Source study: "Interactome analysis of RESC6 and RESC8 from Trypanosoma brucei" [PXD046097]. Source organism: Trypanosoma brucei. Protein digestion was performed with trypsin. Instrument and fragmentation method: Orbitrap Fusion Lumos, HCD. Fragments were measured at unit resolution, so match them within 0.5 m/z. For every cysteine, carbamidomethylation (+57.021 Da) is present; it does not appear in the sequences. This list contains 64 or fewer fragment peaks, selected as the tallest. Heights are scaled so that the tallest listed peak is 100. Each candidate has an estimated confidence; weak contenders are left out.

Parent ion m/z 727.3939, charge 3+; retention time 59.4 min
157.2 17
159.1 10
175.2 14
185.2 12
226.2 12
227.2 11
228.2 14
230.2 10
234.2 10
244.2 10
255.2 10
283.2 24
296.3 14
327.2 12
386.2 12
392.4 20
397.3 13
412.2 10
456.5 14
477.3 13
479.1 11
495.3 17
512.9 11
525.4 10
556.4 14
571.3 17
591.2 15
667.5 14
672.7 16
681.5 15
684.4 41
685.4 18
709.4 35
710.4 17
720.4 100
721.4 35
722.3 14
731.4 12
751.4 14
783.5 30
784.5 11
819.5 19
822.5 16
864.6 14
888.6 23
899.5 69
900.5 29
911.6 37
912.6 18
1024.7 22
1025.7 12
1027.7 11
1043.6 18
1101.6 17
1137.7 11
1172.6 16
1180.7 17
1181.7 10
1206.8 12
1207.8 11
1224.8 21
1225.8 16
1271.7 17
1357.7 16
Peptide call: DRAEVLVQLLSHVPQCTSK
Est. probability: 0.99
PTMs: only the fixed ones; Elemental formula: C93H158N28O30S; Error: +8.2 ppm; Explained intensity: 50%; Bond coverage: 11 of 18; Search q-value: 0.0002; From protein: Uncharacterized protein (Tb11.02.5660, Q384P0); Position in protein: 341-359; Taxon: Trypanosoma brucei
Peaks accounted for: 234.2 y2, 244.2 a2, 255.2 b2-NH3, 392.4 b7^2, 456.5 b8^2, 477.3 y4-H2O, 495.3 y4, 512.9 b9^2, 571.3 b5, 672.7 b12-H2O^2, 681.5 b12^2, 684.4 b6, 685.4 b6 isotope, 720.4 y6, 721.4 y6 isotope, 783.5 b7, 784.5 b7 isotope, 819.5 y7, 911.6 b8, 912.6 b8 isotope, 1024.7 b9, 1025.7 b9 isotope, 1043.6 y9, 1137.7 b10, 1206.8 b11-H2O, 1207.8 b11-H2O isotope, 1224.8 b11, 1225.8 b11 isotope